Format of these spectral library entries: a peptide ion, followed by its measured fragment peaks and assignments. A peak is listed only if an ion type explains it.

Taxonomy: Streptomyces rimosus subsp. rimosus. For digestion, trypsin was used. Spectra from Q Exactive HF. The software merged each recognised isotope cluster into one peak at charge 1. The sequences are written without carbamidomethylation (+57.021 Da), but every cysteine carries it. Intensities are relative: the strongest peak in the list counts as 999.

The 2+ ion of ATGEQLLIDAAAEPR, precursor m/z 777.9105
155.08 84 b2-H2O+
159.08 113 TG internal
173.09 156 b2+
175.12 274 y1+
187.07 163 GE internal
201.09 111 AE internal
212.10 131 b3-H2O+
242.15 91 QL internal
255.15 78 y2-NH3+
258.11 100 EQ internal
272.13 79 AAE internal
272.17 528 y2+
315.13 201 GEQ internal
401.22 100 y3+
472.25 121 y4+
487.22 89 b5+
543.29 148 y5+
582.29 102 b6-H2O+
600.30 112 b6+
614.33 491 y6+
713.39 92 b7+
729.35 721 y7+
842.44 966 y8+
955.52 999 y9+
1068.61 538 y10+
1196.67 223 y11+
1382.73 82 y13+
Confidence: 99%

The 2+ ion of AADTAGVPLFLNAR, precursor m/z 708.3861
115.09 39 a2+
120.08 23 immonium F
143.08 64 b2+
173.09 30 TA internal
175.12 101 y1+
187.07 27 AD internal
217.08 46 DT internal
228.13 26 LN internal
230.11 38 a3+
246.16 30 y2+
258.11 59 b3+
270.11 56 ADT-H2O internal
288.12 44 ADT internal
341.15 53 b4-H2O+
345.14 32 DTAG internal
358.21 28 PLF internal
359.16 59 b4+
412.18 22 b5-H2O+
469.20 34 b6-H2O+
473.29 28 y4+
487.21 53 b6+
568.27 23 b7-H2O+
586.29 21 b7+
620.35 33 y5+
813.47 49 y7-NH3+
830.49 999 y7+
929.56 48 y8+
986.58 329 y9+
1057.62 113 y10+
1158.68 28 y11+
Confidence: 99%